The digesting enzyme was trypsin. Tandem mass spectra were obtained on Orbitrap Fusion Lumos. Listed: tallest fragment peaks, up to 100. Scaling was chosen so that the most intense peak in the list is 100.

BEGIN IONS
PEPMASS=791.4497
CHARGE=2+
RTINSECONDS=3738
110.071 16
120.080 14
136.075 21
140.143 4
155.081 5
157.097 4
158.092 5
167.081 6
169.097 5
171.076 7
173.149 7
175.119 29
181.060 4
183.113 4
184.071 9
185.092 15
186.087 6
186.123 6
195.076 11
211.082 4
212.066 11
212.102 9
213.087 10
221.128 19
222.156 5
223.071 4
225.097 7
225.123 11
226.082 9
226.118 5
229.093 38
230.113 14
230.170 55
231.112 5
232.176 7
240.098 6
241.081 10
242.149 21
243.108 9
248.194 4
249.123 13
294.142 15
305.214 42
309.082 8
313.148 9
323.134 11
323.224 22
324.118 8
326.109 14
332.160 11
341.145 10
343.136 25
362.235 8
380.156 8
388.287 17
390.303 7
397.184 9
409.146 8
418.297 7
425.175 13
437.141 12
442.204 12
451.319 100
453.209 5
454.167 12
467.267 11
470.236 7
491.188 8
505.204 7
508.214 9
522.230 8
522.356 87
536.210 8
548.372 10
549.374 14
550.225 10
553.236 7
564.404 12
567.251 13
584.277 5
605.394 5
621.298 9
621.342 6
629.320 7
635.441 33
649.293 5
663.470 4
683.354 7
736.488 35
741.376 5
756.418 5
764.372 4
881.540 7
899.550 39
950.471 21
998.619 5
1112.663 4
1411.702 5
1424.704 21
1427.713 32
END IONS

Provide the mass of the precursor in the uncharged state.
A neutral mass of 1580.885 Da follows from (m/z − 1.00728) × 2.

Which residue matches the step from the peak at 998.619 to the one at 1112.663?
The difference is 114.044, which corresponds to asparagine (N), residue mass 114.043.

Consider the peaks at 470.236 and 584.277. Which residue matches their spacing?
With a residue mass of 114.043, asparagine (N) matches the gap of 114.041.

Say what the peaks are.
136.075 is Y immonium, 225.123 is b2-NH3, 242.149 is b2, 305.214 is tag ion, 343.136 is internal NNN, 442.204 is internal NNNV, 451.319 is y1, 453.209 is b4-NH3, 470.236 is b4, 522.356 is y2, 567.251 is b5-NH3, 584.277 is b5, 635.441 is y3, 736.488 is y4, 881.540 is y5-H2O, 899.550 is y5, 998.619 is y6, 1112.663 is y7

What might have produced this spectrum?
1) LQNNNVYTIAK[+304.2071], probability 99%

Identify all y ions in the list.
y1, y2, y3, y4, y5, y6 and y7.

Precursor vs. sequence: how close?
The calculated value is m/z 791.4496, and the resulting error is +0.1 ppm.

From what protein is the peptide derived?
AP-2 complex subunit beta (Ap2b1, Q9DBG3), residues 868 to 878.